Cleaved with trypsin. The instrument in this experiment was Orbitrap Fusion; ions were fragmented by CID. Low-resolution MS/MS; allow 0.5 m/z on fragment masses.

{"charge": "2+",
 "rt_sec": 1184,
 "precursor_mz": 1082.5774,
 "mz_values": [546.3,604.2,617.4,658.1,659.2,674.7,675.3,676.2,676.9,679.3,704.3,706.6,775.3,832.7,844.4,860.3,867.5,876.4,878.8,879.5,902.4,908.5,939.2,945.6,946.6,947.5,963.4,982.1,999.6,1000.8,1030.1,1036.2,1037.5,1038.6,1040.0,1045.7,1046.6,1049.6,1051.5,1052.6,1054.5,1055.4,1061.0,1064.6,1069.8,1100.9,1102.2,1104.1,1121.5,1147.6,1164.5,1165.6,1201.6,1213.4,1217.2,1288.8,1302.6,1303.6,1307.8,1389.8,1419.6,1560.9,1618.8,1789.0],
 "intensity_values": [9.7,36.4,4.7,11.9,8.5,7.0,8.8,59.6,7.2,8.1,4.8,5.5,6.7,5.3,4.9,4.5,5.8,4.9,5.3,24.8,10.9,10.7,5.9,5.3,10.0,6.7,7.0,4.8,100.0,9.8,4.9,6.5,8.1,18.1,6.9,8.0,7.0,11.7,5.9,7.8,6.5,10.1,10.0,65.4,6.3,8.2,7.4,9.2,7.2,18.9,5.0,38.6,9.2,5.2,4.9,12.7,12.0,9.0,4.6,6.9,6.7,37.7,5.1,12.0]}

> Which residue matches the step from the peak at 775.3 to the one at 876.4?
Delta = 101.1; match: threonine (T) (residue mass 101.0).

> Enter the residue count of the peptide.
Peptide length = 17 residues.

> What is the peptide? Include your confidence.
[+229.1629]-SATDGNTSTTPPTSAK[+42.0106]K[+229.1629] 99%

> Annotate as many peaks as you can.
y2 +K[+42.0106]K[+229.1629] at 546.3, y3 +A at 617.4, y4 +S at 704.3, y6 +PT at 902.4, y7 +P at 999.6, y8 +T at 1100.9, y9 +T at 1201.6, y10 +S at 1288.8, y11 +T at 1389.8, y13 +GN at 1560.9, b4 at 604.2, b6 +GN at 775.3, b7 +T at 876.4, b8 +S at 963.4, b9 +T at 1064.6, b10 +T at 1165.6, b15 at 1618.8, b16 +K[+42.0106] at 1789.0, b8-H2O at 945.6, b8-NH3 at 946.6, b10-H2O at 1147.6, b8-NH3 isotope at 947.5

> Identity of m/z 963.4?
Assignment for m/z 963.4: b8, i.e. the first 8 residues (SATDGNTS), charge 1+.

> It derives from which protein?
Cullin-4B (CUL4B, Q13620), residues 40 to 56.